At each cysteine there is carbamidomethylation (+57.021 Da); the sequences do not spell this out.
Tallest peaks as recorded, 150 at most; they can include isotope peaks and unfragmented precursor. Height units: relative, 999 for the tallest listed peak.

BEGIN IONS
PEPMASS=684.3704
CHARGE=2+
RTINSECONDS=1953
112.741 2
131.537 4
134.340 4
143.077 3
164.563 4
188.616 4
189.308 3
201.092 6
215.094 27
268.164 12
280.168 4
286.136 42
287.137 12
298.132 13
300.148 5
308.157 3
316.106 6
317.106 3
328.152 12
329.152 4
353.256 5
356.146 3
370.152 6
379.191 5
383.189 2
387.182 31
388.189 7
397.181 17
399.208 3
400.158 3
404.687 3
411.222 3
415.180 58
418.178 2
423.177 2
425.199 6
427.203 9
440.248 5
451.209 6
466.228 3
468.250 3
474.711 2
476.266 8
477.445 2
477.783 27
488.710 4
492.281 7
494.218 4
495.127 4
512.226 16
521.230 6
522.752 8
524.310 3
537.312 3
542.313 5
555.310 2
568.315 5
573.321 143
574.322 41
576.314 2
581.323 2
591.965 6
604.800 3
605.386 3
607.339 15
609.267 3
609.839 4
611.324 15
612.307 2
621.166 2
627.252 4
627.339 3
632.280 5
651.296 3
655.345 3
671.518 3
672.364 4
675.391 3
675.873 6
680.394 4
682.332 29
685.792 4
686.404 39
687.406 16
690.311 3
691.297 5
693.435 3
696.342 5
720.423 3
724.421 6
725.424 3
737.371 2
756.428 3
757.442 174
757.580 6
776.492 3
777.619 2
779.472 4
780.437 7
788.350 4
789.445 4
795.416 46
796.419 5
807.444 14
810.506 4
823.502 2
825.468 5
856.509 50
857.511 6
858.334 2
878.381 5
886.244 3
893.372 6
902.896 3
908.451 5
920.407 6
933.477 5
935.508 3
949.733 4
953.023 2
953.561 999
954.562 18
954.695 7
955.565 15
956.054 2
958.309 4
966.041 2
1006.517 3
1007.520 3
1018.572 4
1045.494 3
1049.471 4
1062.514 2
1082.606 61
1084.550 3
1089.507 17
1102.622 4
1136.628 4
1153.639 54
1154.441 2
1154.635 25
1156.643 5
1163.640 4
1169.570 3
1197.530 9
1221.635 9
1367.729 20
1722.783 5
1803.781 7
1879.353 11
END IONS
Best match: DVAEPVALPELSK
How sure: very high
Mods: none; Formula: C61H102N14O21; Monoisotopic mass: 1366.7344 Da; Mass error: -6.0 ppm; Share of listed intensity explained: 76%; Bonds covered: 9 of 12; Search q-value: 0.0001; Protein match: NADH-ubiquinone oxidoreductase 78 kDa subunit, mitochondrial (PDIGIT_LOCUS3980, A0A9W4XGM6); Location: 660-672; Species: Periconia digitata; Specificity: one end was not made by the enzyme
Identified fragments:
| m/z | ion |
|---|---|
| 953.56 | y9 |
| 757.44 | y7 |
| 573.32 | y5 |
| 1082.61 | y10 |
| 415.18 | b4 |
| 1153.64 | y11 |
| 856.51 | y8 |
| 795.42 | b8 |
| 286.14 | b3 |
| 574.32 | y5 13C |
| 686.40 | y6 |
| 387.18 | a4 |
| 682.33 | b7 |
| 1154.64 | y11 13C |
| 1367.73 | precursor |
| 954.56 | y9 13C |
| 687.41 | y6 13C |
| 955.57 | y9 13C2 |
| 607.34 | internal-PVALPE |
| 268.16 | internal-PVA |
| 287.14 | b3 13C |
| 1221.64 | b12 |
| 476.27 | y4 |
| 388.19 | a4 13C |
| 857.51 | y8 13C |
| 568.32 | y11-H2O^2+ |
| 796.42 | b8 13C |
| 494.22 | b5-H2O |
| 411.22 | internal-ALPE |
| 555.31 | y5-H2O |

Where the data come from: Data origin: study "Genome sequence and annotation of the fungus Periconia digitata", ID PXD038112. The origin of the sample is Periconia digitata. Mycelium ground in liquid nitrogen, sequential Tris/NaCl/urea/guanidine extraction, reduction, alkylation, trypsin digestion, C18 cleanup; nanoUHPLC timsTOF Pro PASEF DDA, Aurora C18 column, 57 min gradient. Enzymatic digestion was performed using trypsin. Measurements were performed with timsTOF Pro as the instrument.